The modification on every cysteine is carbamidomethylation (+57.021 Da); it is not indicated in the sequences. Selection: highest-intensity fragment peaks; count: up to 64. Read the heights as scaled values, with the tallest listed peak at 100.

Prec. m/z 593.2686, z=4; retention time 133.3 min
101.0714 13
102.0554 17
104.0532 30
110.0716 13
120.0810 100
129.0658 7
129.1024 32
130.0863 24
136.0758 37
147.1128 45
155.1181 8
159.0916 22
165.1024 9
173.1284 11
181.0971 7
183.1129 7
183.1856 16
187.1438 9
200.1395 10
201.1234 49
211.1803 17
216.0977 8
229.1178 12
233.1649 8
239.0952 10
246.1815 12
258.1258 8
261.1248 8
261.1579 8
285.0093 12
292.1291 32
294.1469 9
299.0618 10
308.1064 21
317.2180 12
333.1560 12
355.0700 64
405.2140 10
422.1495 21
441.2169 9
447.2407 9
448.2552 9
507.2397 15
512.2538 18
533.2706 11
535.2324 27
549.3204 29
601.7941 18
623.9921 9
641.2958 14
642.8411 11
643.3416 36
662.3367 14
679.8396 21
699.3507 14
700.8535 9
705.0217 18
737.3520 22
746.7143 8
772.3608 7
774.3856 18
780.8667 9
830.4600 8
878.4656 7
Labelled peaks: 147.11 y1 | 246.18 y2 | 173.13 y3++ | 830.46 y7 | 601.79 y10++ | 679.84 y12++ | 737.35 y13++ | 780.87 y14++ | 308.11 b2 | 422.15 b3 | 535.23 b4 | 129.10 y1-H2O | 130.09 y1-NH3 | 772.36 y14-NH3++ | 507.24 a4 | 101.07 immonium Q | 102.06 immonium E | 104.05 immonium M | 110.07 immonium H | 120.08 immonium F
Possible sequences: {"FCNIMGSSN(+0.98)GVDQEHFSNVVK": "99%"}
Molecular formula: C100H152N28O35S2 | Precursor mass error: +1.5 ppm | Cleavages seen: 11 of 20 | From protein: Tropomodulin-3 (TMOD3, Q9NYL9) | Species: Homo sapiens | Measured neutral mass: 2369.045 Da | Order taken from the database: F1-C2, M5-S7, G10-V11, D12-E14, H15-N18

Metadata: Taxon: Homo sapiens. Experimental condition: material: colorectal tissue, microdissected cells (FFPE); clinical group: adenoma. The protease used was trypsin. Fragmentation by HCD.